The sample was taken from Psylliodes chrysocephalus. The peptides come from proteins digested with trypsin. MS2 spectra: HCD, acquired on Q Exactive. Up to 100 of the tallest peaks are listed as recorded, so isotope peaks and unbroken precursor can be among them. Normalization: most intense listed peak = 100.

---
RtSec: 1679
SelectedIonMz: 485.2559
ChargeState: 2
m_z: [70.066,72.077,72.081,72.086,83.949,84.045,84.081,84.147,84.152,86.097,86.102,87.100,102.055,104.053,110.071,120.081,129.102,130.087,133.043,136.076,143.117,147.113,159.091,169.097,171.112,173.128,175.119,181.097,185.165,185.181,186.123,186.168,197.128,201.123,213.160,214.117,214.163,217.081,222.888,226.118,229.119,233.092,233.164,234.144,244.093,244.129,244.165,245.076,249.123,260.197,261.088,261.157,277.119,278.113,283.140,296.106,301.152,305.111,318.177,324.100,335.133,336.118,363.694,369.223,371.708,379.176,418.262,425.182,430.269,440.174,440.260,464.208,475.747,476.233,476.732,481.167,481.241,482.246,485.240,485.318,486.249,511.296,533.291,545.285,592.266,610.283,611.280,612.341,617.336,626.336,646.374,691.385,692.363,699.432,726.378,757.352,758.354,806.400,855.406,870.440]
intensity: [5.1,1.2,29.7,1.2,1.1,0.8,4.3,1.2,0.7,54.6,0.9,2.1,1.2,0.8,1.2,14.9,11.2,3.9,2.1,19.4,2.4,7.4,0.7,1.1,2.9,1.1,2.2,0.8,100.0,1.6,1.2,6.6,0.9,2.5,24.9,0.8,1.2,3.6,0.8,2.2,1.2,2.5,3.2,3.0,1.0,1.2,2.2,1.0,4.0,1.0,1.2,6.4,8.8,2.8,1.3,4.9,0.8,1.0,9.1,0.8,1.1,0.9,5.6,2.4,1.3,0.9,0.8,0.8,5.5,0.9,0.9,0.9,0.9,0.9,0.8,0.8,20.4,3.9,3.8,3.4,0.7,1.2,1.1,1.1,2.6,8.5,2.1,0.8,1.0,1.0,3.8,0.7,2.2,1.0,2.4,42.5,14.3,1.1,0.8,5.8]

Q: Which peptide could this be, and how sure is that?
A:
#1 VIFEYGNK	0.99

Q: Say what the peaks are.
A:
ion	m/z
imm V	72.081
imm E-H2O	84.045
imm K-NH3	84.081
imm L/I	86.097
imm L/I M+1	87.100
imm E	102.055
imm F	120.081
y1-H2O	129.102
y1-NH3	130.087
imm Y	136.076
y1	147.113
a2	185.165
a2 M+1	186.168
b2	213.160
b2 M+1	214.163
y2-NH3	244.129
int(FE-CO)	249.123
y2	261.157
int(FE)	277.119
y3-NH3	301.152
y3	318.177
int(YGN)	335.133
y6 2+	379.176
y4	481.241
y4 M+1	482.246
y5	610.283
y6	757.352
y6 M+1	758.354
y7	870.440

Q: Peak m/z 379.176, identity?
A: The m/z 379.176 peak is y6 2+, meaning the last 6 residues (FEYGNK), charge 2+.

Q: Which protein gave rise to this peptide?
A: SMP-30/Gluconolactonase/LRE-like region domain-containing protein (PSYICH_LOCUS5848, A0A9P0GCT3), residues 139 to 146.

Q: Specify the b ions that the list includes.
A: b2.